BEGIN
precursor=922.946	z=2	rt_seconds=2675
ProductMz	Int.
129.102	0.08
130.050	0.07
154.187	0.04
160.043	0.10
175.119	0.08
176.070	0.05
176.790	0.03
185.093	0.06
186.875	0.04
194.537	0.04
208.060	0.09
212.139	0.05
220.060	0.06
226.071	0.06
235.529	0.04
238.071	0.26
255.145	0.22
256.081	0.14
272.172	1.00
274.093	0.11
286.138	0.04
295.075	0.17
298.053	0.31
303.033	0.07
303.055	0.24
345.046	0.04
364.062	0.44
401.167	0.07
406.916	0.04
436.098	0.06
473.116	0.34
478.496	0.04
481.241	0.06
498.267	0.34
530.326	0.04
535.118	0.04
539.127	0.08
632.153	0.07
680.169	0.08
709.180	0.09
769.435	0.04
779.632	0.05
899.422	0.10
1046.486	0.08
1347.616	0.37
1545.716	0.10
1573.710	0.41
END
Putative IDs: {"[Acetyl]-AATDLERFSNAEPEPR": "99%"}
Modified residues: acetylation on the N-terminus
Intensity explained: 46%
From protein: Septin-8 (SEPTIN8, Q92599)
Position in protein: 2-17
Precursor neutral mass: 1843.877 Da
Order not fixed by the main ion series: A1-A2, L5-R7, S9-E12, P13-E14
Matched peaks: {"y2": 272.172, "b14": 1573.710, "b12": 1347.616, "y4": 498.267, "y2-17": 255.145, "a14": 1545.716, "y8": 899.422, "y1": 175.119, "y9": 1046.486, "b4": 401.167, "b2": 185.093, "y4-17": 481.241, "b3": 286.138}

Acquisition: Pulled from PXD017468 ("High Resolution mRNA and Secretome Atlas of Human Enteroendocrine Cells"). Biological source: Homo sapiens. The peptides result from digestion with trypsin. Acquisition details: instrument Q Exactive HF, fragmentation HCD.